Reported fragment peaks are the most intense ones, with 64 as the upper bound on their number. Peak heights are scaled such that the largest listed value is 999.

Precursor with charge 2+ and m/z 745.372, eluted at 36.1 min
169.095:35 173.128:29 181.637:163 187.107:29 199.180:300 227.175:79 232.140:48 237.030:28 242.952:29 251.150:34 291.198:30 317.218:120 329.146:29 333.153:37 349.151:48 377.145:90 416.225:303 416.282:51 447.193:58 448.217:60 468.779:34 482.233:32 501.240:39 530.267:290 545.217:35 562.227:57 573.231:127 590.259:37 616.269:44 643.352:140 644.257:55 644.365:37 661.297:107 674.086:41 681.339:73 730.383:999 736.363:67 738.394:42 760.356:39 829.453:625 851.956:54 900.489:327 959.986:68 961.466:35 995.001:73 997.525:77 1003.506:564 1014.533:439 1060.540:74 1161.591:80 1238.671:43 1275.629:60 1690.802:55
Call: VDGGFNAVSINPSGR (confident)
Modified residues: none
Theoretical neutral mass: 1488.7321 Da
Explained intensity: 60%
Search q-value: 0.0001
Source protein: Maintenance of telomere capping protein 5 (MTC5, Q03897)
Species: Saccharomyces cerevisiae
Residues the ladder does not order: V1-D2, P12-S13, G14-R15
Marked peaks: y(7) 730.383; y(8) 829.453; y(10) 1014.533; y(9) 900.489; y(4) 416.225; y(5) 530.267; y(6) 643.352; b(6)-17 573.231; b(7) 661.297; internal DGGF 377.145; y(11) 1161.591; parent-18^2+ 736.363; y(13) 1275.629; y(2) 232.140; b(8) 760.356; internal FNA 333.153; b(6) 590.259; a(2) 187.107; b(4) 329.146

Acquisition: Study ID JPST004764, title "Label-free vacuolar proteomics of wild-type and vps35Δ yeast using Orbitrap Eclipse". Organism of origin: Saccharomyces cerevisiae. Sample conditions: strain: BY4741; material: isolated vacuoles; genotype: vps35 deletion; time: stationary phase. enzyme=trypsin. Fragmentation by HCD; spectra measured on Orbitrap Eclipse.